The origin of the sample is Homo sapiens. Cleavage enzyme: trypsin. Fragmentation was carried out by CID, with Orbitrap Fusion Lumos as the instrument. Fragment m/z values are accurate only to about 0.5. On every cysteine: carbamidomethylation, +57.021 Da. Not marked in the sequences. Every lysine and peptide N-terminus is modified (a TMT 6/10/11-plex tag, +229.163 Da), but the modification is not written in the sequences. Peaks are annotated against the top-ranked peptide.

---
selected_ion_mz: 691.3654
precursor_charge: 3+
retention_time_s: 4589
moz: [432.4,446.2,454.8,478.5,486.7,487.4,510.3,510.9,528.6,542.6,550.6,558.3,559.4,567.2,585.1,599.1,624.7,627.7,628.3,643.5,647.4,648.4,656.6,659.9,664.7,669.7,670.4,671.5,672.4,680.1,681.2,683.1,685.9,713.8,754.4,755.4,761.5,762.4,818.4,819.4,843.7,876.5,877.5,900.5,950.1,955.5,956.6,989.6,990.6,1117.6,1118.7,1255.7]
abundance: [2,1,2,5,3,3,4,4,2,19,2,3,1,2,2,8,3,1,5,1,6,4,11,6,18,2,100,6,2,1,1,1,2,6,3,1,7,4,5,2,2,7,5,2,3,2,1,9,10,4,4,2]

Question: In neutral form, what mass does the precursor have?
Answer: 2071.074 Da, found by subtracting 1.00728 from the m/z and multiplying the difference by 3.

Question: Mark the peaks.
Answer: 647.4 y5, 761.5 y6, 876.5 y7, 989.6 y8, 1117.6 y9, 558.3 b3, 818.4 b5, 955.5 b6, 478.5 b6^2, 542.6 b7^2, 599.1 b8^2, 656.6 b9^2, 559.4 b3 iso1, 762.4 y6 iso1, 819.4 b5 iso1, 956.6 b6 iso1

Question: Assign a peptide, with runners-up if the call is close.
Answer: EAQIM(+15.99)HQLDNPYIVR
Est. probability: 0.99

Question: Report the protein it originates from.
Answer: Tyrosine-protein kinase ZAP-70 (ZAP70, P43403), residues 386 to 400.

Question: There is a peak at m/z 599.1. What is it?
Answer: The peak at m/z 599.1 is the ion b8^2, which here means the first 8 residues (EAQIMHQL), charge 2+.

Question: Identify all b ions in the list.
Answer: b3, b5, b6, b7, b8 and b9.